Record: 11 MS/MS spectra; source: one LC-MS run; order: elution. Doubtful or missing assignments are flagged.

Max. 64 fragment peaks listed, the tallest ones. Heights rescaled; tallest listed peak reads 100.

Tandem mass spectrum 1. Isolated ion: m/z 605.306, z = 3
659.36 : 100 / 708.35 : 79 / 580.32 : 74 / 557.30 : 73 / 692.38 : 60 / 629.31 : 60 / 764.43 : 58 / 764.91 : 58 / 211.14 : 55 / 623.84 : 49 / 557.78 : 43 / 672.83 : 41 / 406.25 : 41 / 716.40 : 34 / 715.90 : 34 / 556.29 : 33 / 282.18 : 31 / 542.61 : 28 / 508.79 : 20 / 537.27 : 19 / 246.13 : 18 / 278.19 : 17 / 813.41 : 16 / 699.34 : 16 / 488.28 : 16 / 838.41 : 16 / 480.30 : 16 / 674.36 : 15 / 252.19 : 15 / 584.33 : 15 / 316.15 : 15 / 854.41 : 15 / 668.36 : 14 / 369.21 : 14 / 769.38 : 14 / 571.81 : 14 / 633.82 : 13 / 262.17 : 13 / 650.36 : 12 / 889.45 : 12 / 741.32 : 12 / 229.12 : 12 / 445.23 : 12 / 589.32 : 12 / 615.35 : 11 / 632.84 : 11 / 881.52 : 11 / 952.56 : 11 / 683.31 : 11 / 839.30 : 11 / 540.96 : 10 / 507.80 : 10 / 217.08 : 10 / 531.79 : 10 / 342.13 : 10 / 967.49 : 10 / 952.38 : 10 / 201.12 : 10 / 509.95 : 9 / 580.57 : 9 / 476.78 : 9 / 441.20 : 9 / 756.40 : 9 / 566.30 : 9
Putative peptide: STPLASPSPSPGR[+6.0201]S[+79.9663]PQR[+6.0201] (confidence 98%)
From protein: Protein ELYS (AHCTF1, Q8WYP5)
Species: Homo sapiens
Fragment assignments: 659.36 (y13-H3PO4(2+)) | 708.35 (y13(2+)) | 580.32 (y11-H3PO4(2+)) | 629.31 (y11(2+)) | 764.43 (y15-H3PO4(2+)) | 211.14 (int PL) | 623.84 (y12-H3PO4(2+)) | 672.83 (y12(2+)) | 406.25 (y3) | 716.40 (y14-H3PO4(2+) iso1) | 715.90 (y14-H3PO4(2+)) | 282.18 (int PLA) | 542.61 (y15(3+)) | 537.27 (y9(2+)) | 813.41 (y15(2+)) | 699.34 (y13-H2O(2+)) | 488.28 (y9-H3PO4(2+)) | 369.21 (int PLAS) | 889.45 (y7) | 445.23 (y7(2+)) | 531.79 (y10-H3PO4(2+))

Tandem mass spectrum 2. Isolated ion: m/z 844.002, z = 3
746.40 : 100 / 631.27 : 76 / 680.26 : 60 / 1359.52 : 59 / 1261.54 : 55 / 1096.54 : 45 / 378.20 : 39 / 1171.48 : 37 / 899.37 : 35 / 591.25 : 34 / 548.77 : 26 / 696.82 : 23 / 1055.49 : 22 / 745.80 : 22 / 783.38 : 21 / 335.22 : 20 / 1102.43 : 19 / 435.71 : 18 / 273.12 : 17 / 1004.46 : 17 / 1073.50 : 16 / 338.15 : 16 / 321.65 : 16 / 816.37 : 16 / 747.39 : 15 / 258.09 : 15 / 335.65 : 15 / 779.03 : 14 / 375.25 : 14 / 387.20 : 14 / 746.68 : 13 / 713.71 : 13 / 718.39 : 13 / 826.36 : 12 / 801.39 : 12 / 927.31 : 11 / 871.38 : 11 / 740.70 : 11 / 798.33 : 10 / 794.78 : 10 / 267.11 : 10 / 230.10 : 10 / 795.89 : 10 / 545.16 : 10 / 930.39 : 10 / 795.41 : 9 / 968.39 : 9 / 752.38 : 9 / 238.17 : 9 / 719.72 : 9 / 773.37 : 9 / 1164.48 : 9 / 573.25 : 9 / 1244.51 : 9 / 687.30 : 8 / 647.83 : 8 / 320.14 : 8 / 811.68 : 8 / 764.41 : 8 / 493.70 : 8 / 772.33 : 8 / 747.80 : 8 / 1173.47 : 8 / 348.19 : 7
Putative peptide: HEAPSS[+79.9663]PISGQPC[+57.0215]GDDQNAS[+79.9663]PSK[+4.0251] (confidence 80%); HEAPS[+79.9663]SPISGQPC[+57.0215]GDDQNAS[+79.9663]PSK[+4.0251] (confidence 20%)
The site of the modification is ambiguous.
From protein: Nuclear receptor corepressor 1 (NCOR1, O75376)
Species: Homo sapiens
Fragment assignments for the first candidate: 631.27 (y12-H3PO4(2+)) | 680.26 (y12(2+)) | 1359.52 (y12) | 1261.54 (y12-H3PO4) | 1171.48 (b11) | 899.37 (b8) | 591.25 (b6-H3PO4) | 335.22 (y3) | 1102.43 (y10) | 273.12 (int SGQ) | 1004.46 (y10-H3PO4) | 1073.50 (b11-H3PO4) | 338.15 (b3) | 258.09 (int PC[+57.0215]) | 801.39 (b8-H3PO4) | 871.38 (a8) | 798.33 (y7-NH3) | 267.11 (b2) | 230.10 (int PC[+57.0215]-CO) | 545.16 (int PC[+57.0215]GDD) | 930.39 (y8) | 968.39 (b9-H2O) | 238.17 (y2) | 1164.48 (y11-H3PO4) | 687.30 (y6) | 320.14 (b3-H2O) | 493.70 (b9(2+))

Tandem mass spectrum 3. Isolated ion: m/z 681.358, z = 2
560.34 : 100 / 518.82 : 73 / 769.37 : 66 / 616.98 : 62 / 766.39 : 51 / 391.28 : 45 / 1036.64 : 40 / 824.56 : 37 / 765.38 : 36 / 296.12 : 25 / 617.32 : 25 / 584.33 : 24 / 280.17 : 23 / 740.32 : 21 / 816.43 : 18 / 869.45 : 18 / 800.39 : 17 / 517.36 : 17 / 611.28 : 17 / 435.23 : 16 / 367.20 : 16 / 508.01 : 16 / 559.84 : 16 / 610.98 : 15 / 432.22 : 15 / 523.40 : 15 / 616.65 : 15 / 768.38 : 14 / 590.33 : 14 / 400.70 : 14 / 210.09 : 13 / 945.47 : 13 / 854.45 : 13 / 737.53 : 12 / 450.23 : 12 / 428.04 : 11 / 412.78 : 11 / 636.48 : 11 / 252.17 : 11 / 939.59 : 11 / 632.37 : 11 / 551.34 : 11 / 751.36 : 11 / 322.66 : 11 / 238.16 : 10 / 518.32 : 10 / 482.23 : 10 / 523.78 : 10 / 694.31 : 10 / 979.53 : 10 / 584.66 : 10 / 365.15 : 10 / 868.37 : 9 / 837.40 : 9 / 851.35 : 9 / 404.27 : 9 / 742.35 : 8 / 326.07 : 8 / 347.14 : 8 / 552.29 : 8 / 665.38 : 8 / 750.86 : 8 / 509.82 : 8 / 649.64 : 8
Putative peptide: GST[+79.9663]PDSTLK[+4.0251]PLR[+6.0201] (confidence 95%)
From protein: Zinc finger protein 423 (ZNF423, Q2M1K9)
Species: Homo sapiens
Fragment assignments: 560.34 (y10-H3PO4(2+)) | 518.82 (y9(2+)) | 391.28 (y3) | 1036.64 (y9) | 824.56 (y7) | 523.40 (y4) | 737.53 (y6) | 412.78 (y7(2+)) | 636.48 (y5) | 939.59 (y8) | 632.37 (precursor-H3PO4(2+)) | 404.27 (y7-NH3(2+)) | 326.07 (b3) | 509.82 (y9-H2O(2+))

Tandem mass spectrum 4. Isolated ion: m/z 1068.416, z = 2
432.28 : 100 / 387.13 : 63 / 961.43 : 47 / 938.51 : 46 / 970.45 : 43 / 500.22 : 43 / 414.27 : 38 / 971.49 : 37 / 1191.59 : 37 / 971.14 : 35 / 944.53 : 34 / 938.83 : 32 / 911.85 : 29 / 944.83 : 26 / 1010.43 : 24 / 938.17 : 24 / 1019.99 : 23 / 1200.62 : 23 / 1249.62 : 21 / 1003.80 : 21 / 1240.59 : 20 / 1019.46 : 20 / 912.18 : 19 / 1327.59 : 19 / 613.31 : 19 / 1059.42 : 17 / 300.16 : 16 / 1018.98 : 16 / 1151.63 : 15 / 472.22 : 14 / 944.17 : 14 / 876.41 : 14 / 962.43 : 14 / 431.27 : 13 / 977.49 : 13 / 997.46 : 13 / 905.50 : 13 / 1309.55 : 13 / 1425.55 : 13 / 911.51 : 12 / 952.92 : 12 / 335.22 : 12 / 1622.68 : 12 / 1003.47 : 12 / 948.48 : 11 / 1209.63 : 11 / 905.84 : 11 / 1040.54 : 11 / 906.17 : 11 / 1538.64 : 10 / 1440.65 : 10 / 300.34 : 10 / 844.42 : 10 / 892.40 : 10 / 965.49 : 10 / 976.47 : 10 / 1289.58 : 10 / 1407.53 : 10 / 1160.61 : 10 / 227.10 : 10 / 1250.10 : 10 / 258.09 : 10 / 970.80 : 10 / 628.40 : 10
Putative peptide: C[+57.0215]PEILSDESS[+79.9663]S[+79.9663]DEDEK[+4.0251]K[+4.0251] (confidence 10%); C[+57.0215]PEILSDES[+79.9663]SS[+79.9663]DEDEK[+4.0251]K[+4.0251] (confidence 10%); C[+57.0215]PEILSDES[+79.9663]S[+79.9663]SDEDEK[+4.0251]K[+4.0251] (confidence 5%)
The site of the modification is ambiguous.
Fragment assignments for the first candidate: 387.13 (b3) | 500.22 (b4) | 613.31 (b5) | 1059.42 (precursor-H2O(2+)) | 472.22 (a4) | 1425.55 (y12-H3PO4) | 1538.64 (y13-H3PO4) | 258.09 (b2)

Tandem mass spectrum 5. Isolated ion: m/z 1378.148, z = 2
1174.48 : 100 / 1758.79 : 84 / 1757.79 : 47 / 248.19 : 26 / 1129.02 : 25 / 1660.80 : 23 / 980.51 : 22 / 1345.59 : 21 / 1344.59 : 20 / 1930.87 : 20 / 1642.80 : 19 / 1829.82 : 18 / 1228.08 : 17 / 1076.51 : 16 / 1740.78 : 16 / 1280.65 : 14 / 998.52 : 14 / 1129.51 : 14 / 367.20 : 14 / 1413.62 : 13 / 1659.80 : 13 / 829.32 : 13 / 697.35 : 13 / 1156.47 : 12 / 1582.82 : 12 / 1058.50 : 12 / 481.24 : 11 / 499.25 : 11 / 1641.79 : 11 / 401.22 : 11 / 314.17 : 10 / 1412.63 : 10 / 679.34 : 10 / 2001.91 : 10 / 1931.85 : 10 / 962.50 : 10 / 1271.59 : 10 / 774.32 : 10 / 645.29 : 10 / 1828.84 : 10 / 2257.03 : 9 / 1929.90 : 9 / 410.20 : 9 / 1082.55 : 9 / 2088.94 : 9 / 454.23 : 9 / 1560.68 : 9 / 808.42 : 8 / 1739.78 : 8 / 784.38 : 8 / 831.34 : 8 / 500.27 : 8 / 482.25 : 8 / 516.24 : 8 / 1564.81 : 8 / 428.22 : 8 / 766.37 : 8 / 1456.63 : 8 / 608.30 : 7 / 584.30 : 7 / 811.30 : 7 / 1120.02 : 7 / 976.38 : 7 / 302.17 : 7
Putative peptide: TLSPTPASATAPTSQGIPTSDEEST[+79.9663]PK[+4.0251] (confidence 65%); TLSPTPASATAPTSQGIPTSDEES[+79.9663]TPK[+4.0251] (confidence 25%)
The site of the modification is ambiguous.
From protein: Inner centromere protein (INCENP, Q9NQS7)
Species: Homo sapiens
Fragment assignments for the first candidate: 1174.48 (y10) | 1758.79 (y16 iso1) | 1757.79 (y16) | 248.19 (y2) | 1660.80 (y16-H3PO4 iso1) | 980.51 (b11-H2O) | 1345.59 (y12 iso1) | 1344.59 (y12) | 1076.51 (y10-H3PO4) | 1740.78 (y16-NH3) | 998.52 (b11) | 367.20 (int PTPA) | 1659.80 (y16-H3PO4) | 1156.47 (y10-H2O) | 499.25 (int PASATA) | 774.32 (y6) | 645.29 (y5) | 1828.84 (y17) | 1929.90 (y18) | 454.23 (int PTPAS) | 808.42 (b9-H2O) | 1739.78 (y16-H2O) | 500.27 (b5) | 482.25 (b5-H2O) | 516.24 (y4) | 1564.81 (b17-NH3) | 428.22 (int PASAT) | 584.30 (int PTSQGI) | 1120.02 (y22-NH3(2+)) | 976.38 (y8) | 302.17 (b3)

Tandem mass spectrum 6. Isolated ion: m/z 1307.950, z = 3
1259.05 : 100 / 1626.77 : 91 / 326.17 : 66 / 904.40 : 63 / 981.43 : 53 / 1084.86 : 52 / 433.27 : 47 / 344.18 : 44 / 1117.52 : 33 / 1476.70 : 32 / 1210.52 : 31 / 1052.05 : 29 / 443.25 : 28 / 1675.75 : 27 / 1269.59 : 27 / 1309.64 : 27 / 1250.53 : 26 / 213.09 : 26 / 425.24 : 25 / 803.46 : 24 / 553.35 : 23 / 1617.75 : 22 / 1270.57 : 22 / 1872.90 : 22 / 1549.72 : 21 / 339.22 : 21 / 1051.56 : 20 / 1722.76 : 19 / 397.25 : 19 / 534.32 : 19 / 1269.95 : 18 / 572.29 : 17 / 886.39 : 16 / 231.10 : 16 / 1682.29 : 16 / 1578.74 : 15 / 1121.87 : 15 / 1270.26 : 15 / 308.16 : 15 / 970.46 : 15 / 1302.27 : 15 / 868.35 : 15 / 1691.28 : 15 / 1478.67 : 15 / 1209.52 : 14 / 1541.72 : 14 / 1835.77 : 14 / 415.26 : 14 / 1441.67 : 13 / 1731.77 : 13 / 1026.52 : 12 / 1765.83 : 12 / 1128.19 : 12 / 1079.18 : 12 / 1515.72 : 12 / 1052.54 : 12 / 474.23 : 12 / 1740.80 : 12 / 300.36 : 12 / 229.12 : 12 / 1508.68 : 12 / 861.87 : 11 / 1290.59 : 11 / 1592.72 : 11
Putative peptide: ETLVEPGS[+79.9663]FSQQNGEHPK[+4.0251]PALDTGYETEQDTITSK[+4.0251] (confidence 45%); ETLVEPGSFS[+79.9663]QQNGEHPK[+4.0251]PALDTGYETEQDTITSK[+4.0251] (confidence 45%)
The site of the modification is ambiguous.
From protein: Semaphorin-4D (SEMA4D, Q92854)
Species: Homo sapiens
Fragment assignments for the first candidate: 1626.77 (y30-H3PO4(2+)) | 326.17 (b3-H2O) | 344.18 (b3) | 1476.70 (y13) | 443.25 (b4) | 213.09 (b2-H2O) | 425.24 (b4-H2O) | 553.35 (y5) | 1872.90 (y17) | 339.22 (y3) | 1722.76 (b16-H3PO4) | 572.29 (b5) | 231.10 (b2) | 1578.74 (b29-H3PO4(2+)) | 1302.27 (precursor-NH3(3+)) | 415.26 (a4) | 1731.77 (y31-NH3(2+)) | 1026.52 (y9)

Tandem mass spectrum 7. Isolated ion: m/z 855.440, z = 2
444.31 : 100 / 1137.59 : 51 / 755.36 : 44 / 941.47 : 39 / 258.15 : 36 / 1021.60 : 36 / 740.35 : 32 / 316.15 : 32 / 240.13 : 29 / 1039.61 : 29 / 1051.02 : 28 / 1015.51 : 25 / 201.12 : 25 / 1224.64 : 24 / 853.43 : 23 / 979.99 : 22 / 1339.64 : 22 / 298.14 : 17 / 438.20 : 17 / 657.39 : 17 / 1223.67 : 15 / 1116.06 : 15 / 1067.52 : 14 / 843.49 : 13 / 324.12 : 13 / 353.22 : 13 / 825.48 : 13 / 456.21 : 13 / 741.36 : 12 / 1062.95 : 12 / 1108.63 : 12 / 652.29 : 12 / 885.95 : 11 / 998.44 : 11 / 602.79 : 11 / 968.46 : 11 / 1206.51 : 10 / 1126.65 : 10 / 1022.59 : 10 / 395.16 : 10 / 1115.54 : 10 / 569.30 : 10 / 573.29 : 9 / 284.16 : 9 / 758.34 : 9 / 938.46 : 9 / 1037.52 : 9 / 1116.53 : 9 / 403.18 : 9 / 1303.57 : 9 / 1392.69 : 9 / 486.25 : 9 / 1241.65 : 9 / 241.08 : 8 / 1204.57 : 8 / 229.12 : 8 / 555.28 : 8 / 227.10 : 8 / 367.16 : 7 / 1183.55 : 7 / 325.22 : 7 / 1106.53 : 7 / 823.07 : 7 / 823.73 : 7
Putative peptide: AVSLDSPVSVGSS[+79.9663]PPVK[+4.0251] (confidence 80%); AVSLDSPVSVGS[+79.9663]SPPVK[+4.0251] (confidence 10%)
The site of the modification is ambiguous.
From protein: Nuclear receptor coactivator 3 (NCOA3, Q9Y6Q9)
Species: Homo sapiens
Fragment assignments for the first candidate: 444.31 (y4) | 1137.59 (y11) | 755.36 (y7) | 941.47 (y9) | 258.15 (b3) | 316.15 (int SLD) | 240.13 (b3-H2O) | 1039.61 (y11-H3PO4) | 201.12 (int SL) | 1339.64 (y13) | 298.14 (int SLD-H2O) | 657.39 (y7-H3PO4) | 843.49 (y9-H3PO4) | 353.22 (b4-H2O) | 1126.65 (y12-H3PO4) | 569.30 (y11(2+)) | 573.29 (b6) | 284.16 (int SPV) | 403.18 (int SLDS) | 486.25 (b5) | 229.12 (int LD) | 555.28 (b6-H2O)

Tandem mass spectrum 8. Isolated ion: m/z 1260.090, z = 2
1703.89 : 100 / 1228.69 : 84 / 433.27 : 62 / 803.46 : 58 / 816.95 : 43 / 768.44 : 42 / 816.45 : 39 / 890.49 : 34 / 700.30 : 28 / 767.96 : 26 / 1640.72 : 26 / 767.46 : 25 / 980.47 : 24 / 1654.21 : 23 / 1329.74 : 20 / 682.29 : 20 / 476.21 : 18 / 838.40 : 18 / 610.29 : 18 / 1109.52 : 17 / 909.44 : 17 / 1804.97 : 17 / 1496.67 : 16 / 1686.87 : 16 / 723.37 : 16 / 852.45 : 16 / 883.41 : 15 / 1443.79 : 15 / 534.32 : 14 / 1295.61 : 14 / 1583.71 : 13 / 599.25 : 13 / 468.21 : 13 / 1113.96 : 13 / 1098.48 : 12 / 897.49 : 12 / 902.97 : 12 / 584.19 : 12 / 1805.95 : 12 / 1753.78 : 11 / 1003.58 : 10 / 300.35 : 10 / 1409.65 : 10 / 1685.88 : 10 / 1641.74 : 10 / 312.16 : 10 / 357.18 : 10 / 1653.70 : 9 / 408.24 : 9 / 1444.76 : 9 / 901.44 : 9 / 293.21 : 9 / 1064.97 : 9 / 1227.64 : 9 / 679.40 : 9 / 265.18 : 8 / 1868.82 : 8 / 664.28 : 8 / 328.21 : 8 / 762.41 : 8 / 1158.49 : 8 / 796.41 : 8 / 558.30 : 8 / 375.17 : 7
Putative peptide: S[+79.9663]SSLEMTPYNTPQLSPATTPANK[+4.0251] (confidence 60%); SSS[+79.9663]LEMTPYNTPQLSPATTPANK[+4.0251] (confidence 25%); SS[+79.9663]SLEMTPYNTPQLSPATTPANK[+4.0251] (confidence 15%)
The site of the modification is ambiguous.
From protein: GTPase-activating protein and VPS9 domain-containing protein 1 (GAPVD1, Q14C86)
Species: Homo sapiens
Fragment assignments for the first candidate: 1703.89 (y16) | 1228.69 (y12) | 433.27 (y4) | 803.46 (y8) | 890.49 (y9) | 1329.74 (y13) | 476.21 (int TPYN) | 1804.97 (y17) | 1686.87 (y16-NH3) | 852.45 (y16(2+)) | 1443.79 (y14) | 534.32 (y5) | 902.97 (y17(2+)) | 584.19 (b5) | 1003.58 (y10) | 1685.88 (y16-H2O) | 357.18 (b4-H3PO4) | 265.18 (y2) | 375.17 (int PYN)

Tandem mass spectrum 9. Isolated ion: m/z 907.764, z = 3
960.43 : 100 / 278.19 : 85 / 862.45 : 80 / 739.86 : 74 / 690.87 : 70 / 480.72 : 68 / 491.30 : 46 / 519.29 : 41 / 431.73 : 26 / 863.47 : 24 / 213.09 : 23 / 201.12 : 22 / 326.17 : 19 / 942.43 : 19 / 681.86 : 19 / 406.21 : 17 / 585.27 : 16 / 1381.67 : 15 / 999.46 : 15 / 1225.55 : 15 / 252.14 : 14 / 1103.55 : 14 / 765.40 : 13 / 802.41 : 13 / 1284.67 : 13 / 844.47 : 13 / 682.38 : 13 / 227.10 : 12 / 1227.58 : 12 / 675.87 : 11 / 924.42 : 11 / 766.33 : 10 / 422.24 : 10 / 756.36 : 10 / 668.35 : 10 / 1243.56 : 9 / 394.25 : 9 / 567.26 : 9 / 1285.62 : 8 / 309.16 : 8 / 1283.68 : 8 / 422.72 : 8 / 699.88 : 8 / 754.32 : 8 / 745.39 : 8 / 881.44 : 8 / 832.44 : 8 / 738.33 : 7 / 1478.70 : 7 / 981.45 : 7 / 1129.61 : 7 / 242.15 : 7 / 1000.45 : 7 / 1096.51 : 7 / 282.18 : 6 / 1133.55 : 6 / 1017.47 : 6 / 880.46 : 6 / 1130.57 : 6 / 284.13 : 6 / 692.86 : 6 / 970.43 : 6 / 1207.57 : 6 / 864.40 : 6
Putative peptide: ETIQGTGSWGPEPPGPGIPPAYSS[+79.9663]PR[+6.0201] (confidence 80%); ETIQGTGSWGPEPPGPGIPPAYS[+79.9663]SPR[+6.0201] (confidence 10%)
The site of the modification is ambiguous.
From protein: Sentrin-specific protease 3 (SENP3, Q9H4L4)
Species: Homo sapiens
Fragment assignments for the first candidate: 960.43 (b9) | 278.19 (y2) | 862.45 (y8-H3PO4) | 739.86 (y14(2+)) | 690.87 (y14-H3PO4(2+)) | 480.72 (y8(2+)) | 519.29 (int PPGPGI) | 431.73 (y8-H3PO4(2+)) | 213.09 (b2-H2O) | 326.17 (b3-H2O) | 942.43 (b9-H2O) | 406.21 (int PPGPG) | 1381.67 (y13) | 999.46 (b10-H2O) | 1225.55 (b12-H2O) | 252.14 (int PPG) | 765.40 (y7-H3PO4) | 227.10 (int PE) | 1227.58 (y11) | 766.33 (y6) | 422.24 (int PGPGI) | 756.36 (b8-H2O) | 668.35 (y6-H3PO4) | 1243.56 (b12) | 309.16 (int PGPG) | 1283.68 (y13-H3PO4) | 881.44 (y17(2+)) | 832.44 (y17-H3PO4(2+)) | 1478.70 (y14) | 1129.61 (y11-H3PO4) | 242.15 (int IQ) | 1000.45 (b10-NH3) | 1096.51 (b11-H2O) | 1017.47 (b10) | 284.13 (int GPE)

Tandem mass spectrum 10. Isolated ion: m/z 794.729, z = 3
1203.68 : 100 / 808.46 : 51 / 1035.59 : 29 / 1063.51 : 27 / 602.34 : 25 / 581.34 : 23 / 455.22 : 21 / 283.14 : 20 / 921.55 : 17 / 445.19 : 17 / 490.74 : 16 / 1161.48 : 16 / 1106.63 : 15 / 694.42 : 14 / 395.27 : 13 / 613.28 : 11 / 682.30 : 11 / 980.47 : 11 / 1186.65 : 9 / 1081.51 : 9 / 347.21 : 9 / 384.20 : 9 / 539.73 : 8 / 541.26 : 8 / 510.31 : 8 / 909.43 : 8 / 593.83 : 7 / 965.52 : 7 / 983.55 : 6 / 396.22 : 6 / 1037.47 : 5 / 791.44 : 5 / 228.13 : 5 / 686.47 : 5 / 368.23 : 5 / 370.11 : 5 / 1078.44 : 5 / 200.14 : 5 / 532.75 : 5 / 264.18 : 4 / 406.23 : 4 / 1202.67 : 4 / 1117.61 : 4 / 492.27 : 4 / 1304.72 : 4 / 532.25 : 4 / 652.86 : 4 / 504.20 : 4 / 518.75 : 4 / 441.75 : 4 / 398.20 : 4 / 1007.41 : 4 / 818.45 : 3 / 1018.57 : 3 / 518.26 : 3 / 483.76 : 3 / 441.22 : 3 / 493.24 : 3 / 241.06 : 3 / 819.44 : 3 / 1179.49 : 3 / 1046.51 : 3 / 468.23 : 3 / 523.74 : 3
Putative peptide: TR[+6.0201]T[+79.9663]PAS[+79.9663]INATPANINLADLTR[+6.0201] (confidence 98%)
From protein: Transcription elongation factor SPT6 (SUPT6H, Q7KZ85)
Species: Homo sapiens
Fragment assignments: 1203.68 (y11) | 808.46 (y7) | 1035.59 (y9) | 602.34 (y11(2+)) | 581.34 (y5) | 455.22 (b8-H3PO4(2+)) | 283.14 (int PAN) | 921.55 (y8) | 445.19 (b3) | 490.74 (b9-H3PO4(2+)) | 1161.48 (b10-H2O) | 1106.63 (y10) | 694.42 (y6) | 395.27 (y3) | 613.28 (b5) | 682.30 (b6-H3PO4) | 980.47 (b9-H3PO4) | 1186.65 (y11-NH3) | 1081.51 (b10-H3PO4) | 347.21 (b3-H3PO4) | 539.73 (b9(2+)) | 541.26 (b10-H3PO4(2+)) | 909.43 (b8-H3PO4) | 593.83 (y11-NH3(2+)) | 396.22 (y7-NH3(2+)) | 791.44 (y7-NH3) | 228.13 (int IN) | 1078.44 (b9) | 200.14 (int IN-CO) | 264.18 (b2) | 1304.72 (y12) | 652.86 (y12(2+)) | 504.20 (b8(2+)) | 398.20 (b7-H3PO4(2+)) | 1007.41 (b8) | 1018.57 (y9-NH3) | 1179.49 (b10)

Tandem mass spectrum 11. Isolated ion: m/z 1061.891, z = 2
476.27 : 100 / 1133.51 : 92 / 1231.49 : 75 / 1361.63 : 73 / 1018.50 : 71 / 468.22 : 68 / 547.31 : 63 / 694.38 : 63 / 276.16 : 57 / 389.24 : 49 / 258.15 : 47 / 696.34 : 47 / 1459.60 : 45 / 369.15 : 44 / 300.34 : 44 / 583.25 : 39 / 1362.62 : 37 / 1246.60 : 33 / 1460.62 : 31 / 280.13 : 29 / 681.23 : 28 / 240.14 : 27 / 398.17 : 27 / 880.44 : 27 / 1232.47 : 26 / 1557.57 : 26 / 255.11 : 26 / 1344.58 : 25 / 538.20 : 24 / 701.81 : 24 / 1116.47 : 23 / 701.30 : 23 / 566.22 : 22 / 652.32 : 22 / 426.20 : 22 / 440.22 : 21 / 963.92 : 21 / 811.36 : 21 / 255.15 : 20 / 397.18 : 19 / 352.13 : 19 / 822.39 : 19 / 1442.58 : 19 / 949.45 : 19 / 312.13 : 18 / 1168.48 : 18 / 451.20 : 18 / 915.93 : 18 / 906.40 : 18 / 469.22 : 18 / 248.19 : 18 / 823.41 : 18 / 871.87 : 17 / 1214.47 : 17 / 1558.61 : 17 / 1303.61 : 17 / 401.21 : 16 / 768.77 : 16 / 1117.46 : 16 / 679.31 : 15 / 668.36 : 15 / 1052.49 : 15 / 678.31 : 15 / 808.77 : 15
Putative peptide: ANS[+79.9663]GGVDLDS[+79.9663]S[+79.9663]GEFASIEK (confidence 90%)
From protein: Ras-responsive element-binding protein 1 (RREB1, Q92766)
Species: Homo sapiens
Fragment assignments: 476.27 (y4) | 1231.49 (y11-H3PO4) | 468.22 (b6-H3PO4) | 547.31 (y5) | 694.38 (y6) | 276.16 (y2) | 389.24 (y3) | 258.15 (y2-H2O) | 696.34 (b8-H3PO4) | 1459.60 (y13-H3PO4) | 369.15 (b5-H3PO4) | 583.25 (b7-H3PO4) | 681.23 (b7) | 880.44 (y8) | 1557.57 (y13) | 255.11 (b3-H3PO4) | 1344.58 (y12-H3PO4) | 1116.47 (y10-H3PO4) | 811.36 (b9-H3PO4) | 949.45 (y9-H3PO4) | 312.13 (b4-H3PO4) | 823.41 (y7)

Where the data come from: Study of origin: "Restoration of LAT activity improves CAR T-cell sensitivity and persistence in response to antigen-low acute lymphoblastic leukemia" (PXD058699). Sampled organism(s): Homo sapiens. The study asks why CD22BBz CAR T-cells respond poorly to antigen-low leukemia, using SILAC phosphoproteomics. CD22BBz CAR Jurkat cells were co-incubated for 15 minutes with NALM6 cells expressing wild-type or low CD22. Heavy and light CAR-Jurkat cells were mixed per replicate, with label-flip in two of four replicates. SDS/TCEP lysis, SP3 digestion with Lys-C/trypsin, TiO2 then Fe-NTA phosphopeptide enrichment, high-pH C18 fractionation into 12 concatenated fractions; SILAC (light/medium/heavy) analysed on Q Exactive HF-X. Enzyme: trypsin. Instrument: Q Exactive HF-X; fragmentation: HCD.